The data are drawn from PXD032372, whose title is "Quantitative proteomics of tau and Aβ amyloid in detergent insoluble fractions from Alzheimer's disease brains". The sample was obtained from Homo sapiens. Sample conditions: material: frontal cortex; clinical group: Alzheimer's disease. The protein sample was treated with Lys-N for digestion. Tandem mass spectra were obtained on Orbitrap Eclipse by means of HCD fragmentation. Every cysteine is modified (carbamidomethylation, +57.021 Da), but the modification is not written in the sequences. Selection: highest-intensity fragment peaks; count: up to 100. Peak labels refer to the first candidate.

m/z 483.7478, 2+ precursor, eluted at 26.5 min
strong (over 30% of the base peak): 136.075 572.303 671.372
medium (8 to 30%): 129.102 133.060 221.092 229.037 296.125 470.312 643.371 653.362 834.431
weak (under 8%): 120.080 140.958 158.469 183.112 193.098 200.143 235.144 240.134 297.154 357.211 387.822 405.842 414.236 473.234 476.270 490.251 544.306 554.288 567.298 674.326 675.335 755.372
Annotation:
mz,ion
133.060,y_2
136.075,imm. Y
193.098,internal YG-CO
221.092,internal YG
240.134,b_2-H2O
296.125,y_3
297.154,b_3-H2O
357.211,internal GTVV
473.234,b_5
544.306,a_6
554.288,b_6-H2O
572.303,b_6
643.371,a_7
653.362,b_7-H2O
671.372,b_7
834.431,b_8
Potential peptides:
#1 KEGGTVVYGG - very likely, 90%
Calculated monoisotopic mass: 965.4818 Da
Error: -0.8 ppm
Bond coverage: 4 of 9
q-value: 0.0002
Source protein: Alpha-aminoadipic semialdehyde dehydrogenase (ALDH7A1, P49419)
Observed mass: 965.481 Da